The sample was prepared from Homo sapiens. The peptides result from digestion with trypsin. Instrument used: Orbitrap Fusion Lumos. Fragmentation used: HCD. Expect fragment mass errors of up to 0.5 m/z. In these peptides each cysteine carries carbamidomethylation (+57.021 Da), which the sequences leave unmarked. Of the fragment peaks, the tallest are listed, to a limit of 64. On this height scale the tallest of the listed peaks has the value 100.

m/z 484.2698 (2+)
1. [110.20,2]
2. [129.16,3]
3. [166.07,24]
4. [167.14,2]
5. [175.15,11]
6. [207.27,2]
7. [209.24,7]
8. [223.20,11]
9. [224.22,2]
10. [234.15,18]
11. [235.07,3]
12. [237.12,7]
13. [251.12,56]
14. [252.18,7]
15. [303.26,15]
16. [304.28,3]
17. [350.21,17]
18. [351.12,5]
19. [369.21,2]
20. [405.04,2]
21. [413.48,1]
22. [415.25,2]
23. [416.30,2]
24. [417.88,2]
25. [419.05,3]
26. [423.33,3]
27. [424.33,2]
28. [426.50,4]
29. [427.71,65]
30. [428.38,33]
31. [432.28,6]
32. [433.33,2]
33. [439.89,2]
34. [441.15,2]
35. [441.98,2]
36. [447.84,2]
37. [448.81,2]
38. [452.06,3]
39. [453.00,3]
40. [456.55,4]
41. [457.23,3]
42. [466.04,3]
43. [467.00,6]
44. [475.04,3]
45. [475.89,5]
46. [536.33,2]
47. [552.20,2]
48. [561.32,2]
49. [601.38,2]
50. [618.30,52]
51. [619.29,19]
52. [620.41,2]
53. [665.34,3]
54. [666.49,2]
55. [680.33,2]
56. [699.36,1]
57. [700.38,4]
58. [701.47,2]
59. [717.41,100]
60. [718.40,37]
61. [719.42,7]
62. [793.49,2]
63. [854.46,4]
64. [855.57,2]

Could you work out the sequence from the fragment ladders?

The precursor, m/z 484.2698 with charge state 2+, has neutral mass 966.525 Da.

Reading the y ions from the C-terminus, with water plus a proton (19.018) as the start:
y1 175.15: +156.13 = R
y2 303.26: +128.11 = K/Q
y3 432.28: +129.02 = E
y? 618.30: +186.02 = a gap (could be W, or A + D, or E + G, or S + V, in either order)
y? 717.41: +99.11 = V
y? 854.46: +137.05 = H
Step from the last y ion to MH+: 113.07 = L/I

From a start of one proton (1.007), the b ions read from the N-terminal end:
b2 251.12: +250.11 = a gap (could be H + L/I, or S + Y, in either order)
b3 350.21: +99.09 = V
b? 536.33: +186.12 = a gap (could be W, or A + D, or E + G, or S + V, in either order)
b? 665.34: +129.01 = E
The gap from the last b ion to the whole peptide (MH+, less water) is 284.18, which corresponds to a gap (could be F + H, or H + M(+15.99), or K/Q + R, in either order)

Reading, N- to C-terminus: LHV[186.12 Da]E(K/Q)R (unresolved stretches are given as masses). L = Leu or Ile.

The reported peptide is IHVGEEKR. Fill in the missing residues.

186.12: GE, 186.064 by calculation
The peptide's calculated mass is 966.525 Da.

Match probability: 99%
Annotated peaks: y1+ at 175.15, y2+ at 303.26, y3+ at 432.28, y5+ at 618.30, y6+ at 717.41, y7+ at 854.46, y7++ at 427.71, b2+ at 251.12, b3+ at 350.21, b5+ at 536.33, b6+ at 665.34, y3-NH3+ at 415.25, y6-NH3+ at 700.38, b2-NH3+ at 234.15, a2+ at 223.20, b3+ isotope at 351.12, y3+ isotope at 433.33, y5+ isotope at 619.29, b6+ isotope at 666.49, y6-NH3+ isotope at 701.47, y6+ isotope at 718.40, y7+ isotope at 855.57